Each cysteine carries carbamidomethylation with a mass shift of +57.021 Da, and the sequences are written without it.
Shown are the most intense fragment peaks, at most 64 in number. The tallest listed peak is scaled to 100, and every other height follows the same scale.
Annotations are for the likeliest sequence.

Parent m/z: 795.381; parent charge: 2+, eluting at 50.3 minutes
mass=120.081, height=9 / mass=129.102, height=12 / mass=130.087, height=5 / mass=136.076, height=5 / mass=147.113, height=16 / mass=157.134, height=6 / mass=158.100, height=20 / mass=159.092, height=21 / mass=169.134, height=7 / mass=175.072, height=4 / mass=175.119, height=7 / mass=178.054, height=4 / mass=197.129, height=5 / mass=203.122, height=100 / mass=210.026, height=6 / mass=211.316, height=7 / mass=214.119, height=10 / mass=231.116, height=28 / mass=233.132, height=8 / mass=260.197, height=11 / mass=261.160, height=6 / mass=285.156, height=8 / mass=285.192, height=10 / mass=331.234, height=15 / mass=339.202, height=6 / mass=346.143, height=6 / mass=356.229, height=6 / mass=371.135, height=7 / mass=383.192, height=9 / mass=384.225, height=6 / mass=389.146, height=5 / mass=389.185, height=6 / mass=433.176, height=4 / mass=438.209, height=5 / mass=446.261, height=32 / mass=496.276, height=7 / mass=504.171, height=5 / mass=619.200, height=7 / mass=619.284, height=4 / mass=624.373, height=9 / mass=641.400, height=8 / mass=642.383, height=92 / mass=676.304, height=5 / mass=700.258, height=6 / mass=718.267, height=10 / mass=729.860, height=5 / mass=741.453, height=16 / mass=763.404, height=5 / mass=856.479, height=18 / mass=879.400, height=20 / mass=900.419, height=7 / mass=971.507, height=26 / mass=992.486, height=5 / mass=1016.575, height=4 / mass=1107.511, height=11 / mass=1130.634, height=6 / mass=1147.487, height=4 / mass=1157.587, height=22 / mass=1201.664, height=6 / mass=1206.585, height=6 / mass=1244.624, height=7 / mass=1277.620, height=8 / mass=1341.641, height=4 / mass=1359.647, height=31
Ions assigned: y1 at 147.113, y2 at 260.197, y3 at 331.234, y4 at 446.261, y6 at 642.383, y7 at 741.453, y8 at 856.479, y9 at 971.507, y10 at 1157.587, y11 at 1244.624, y12 at 1359.647, y13++ at 729.860, b2 at 231.116, b3 at 346.143, b4 at 433.176, y1-H2O at 129.102, y1-NH3 at 130.087, y12-H2O at 1341.641, a2 at 203.122, int(VP-CO) at 169.134, int(VP) at 197.129, int(N(+0.98)SW-H2O) at 371.135, int(PVN(+0.98)A) at 383.192, int(N(+0.98)SW) at 389.146, int(PVN(+0.98)AL) at 496.276, int(N(+0.98)SWD) at 504.171, imm(W) at 159.092
Sequence: MVN(+0.98)SWDDVPVN(+0.98)ALK
Estimated confidence: 99%
Other candidates: n/a
Elemental formula: C70H108N16O24S
Calculated mass: 1588.7443 Da
Intensity explained: 65%
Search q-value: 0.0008
Protein: Ssl2717 protein (ssl2717, P74146)
Position in protein: 54-67
Observed mass: 1588.747 Da

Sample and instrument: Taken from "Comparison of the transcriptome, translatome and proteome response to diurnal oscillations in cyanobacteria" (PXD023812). Species sampled: Synechocystis sp. PCC 6803 substr. GT-I. Recorded for this sample: strain: PCC 6803 substrain GT-I; material: cells; medium: BG-11; setting: turbidostat photobioreactor, artificial day-night light regime, 7% CO2. Digested with trypsin. How were the spectra acquired? On Q Exactive HF, using HCD.